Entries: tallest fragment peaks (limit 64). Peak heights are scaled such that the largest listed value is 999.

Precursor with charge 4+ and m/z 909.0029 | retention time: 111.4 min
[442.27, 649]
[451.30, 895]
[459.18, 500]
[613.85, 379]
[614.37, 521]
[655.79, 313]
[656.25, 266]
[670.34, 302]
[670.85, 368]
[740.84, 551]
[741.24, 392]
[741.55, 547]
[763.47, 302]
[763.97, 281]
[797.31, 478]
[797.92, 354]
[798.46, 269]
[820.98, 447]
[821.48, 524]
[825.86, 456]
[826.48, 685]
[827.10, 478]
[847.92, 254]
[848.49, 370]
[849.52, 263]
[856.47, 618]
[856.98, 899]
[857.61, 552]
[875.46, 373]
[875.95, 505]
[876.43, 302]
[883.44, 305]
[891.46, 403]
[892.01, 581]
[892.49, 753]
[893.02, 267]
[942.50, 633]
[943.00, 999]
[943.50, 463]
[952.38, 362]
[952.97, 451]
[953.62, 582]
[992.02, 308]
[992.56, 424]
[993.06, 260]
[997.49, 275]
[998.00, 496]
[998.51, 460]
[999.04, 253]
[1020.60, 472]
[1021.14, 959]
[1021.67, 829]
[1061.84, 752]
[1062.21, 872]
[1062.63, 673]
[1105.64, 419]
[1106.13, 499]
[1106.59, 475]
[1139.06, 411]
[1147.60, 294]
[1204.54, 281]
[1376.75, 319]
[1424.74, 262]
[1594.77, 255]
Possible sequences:
1) [+304.2071]-DVPDETWYLGLGVTAADSVLDDLK[+304.2071]K[+304.2071] (confidence 99%)
Elemental formula: C146[13C]21H265N31[15N]6O51
Theoretical neutral mass: 3631.9807 Da
Backbone bonds with an ion: 9 of 24
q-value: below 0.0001
Protein match: Iron(III) dicitrate transport system, periplasmic iron-binding protein FecB (KY5_2361c, A0A291Q6N9)
Taxon: Streptomyces formicae
Order not fixed by the main ion series: D1-L9, G10-L11, T14-A16, S18-L20, D21-L23
Interpreted peaks: 943.00: y12 2+, 451.30: y1, 875.95: b13 2+, 1106.13: y16 2+, 1020.60: y14 2+, 825.86: b12 2+, 992.56: y13 2+, 883.44: y2, 1147.60: b7 or b19 2+, 763.97: y8 2+, 1204.54: b20 2+, 997.49: b16 2+

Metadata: The analysed material came from Streptomyces formicae. Sample conditions: material: whole-cell biomass; medium: SFM agar; time: 5 days growth. The proteins had been digested by trypsin. Measured on Orbitrap Eclipse (CID). Expect fragment mass errors of up to 0.5 m/z.